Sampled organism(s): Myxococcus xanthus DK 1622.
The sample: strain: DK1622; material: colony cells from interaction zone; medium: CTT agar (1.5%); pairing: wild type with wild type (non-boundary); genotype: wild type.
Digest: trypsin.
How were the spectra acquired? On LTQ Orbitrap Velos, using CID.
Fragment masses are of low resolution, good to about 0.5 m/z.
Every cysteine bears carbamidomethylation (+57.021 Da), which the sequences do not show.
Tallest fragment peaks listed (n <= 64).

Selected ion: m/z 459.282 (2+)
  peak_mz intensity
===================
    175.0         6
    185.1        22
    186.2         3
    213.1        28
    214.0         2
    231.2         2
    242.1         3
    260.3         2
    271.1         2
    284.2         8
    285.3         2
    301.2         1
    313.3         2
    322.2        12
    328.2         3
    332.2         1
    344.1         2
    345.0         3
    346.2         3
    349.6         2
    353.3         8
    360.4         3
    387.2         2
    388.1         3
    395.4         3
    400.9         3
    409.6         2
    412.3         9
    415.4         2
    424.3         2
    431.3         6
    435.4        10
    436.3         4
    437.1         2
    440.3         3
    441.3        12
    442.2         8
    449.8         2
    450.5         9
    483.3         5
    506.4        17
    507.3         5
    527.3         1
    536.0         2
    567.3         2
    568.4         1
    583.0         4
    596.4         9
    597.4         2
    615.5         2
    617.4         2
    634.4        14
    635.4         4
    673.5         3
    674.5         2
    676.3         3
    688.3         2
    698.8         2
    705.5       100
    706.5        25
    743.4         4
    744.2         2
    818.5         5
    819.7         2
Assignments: 175.0 y1, 322.2 y2, 435.4 y3, 506.4 y4, 634.4 y5, 705.5 y6, 353.3 y6++, 818.5 y7, 213.1 b2, 284.2 b3, 412.3 b4, 483.3 b5, 596.4 b6, 743.4 b7, 688.3 y6-NH3, 185.1 a2, 450.5 precursor-H2O++, 436.3 y3 iso1, 507.3 y4 iso1, 597.4 b6 iso1, 635.4 y5 iso1, 706.5 y6 iso1, 819.7 y7 iso1
Call: VLAQAIFR
Confidence: secure
Modifications: none; Matched intensity: 74%; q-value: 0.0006; Organism: Myxococcus xanthus; Neutral mass: 916.549 Da; Peptide ends: one end was not made by the enzyme; Order not fixed by the main ion series: none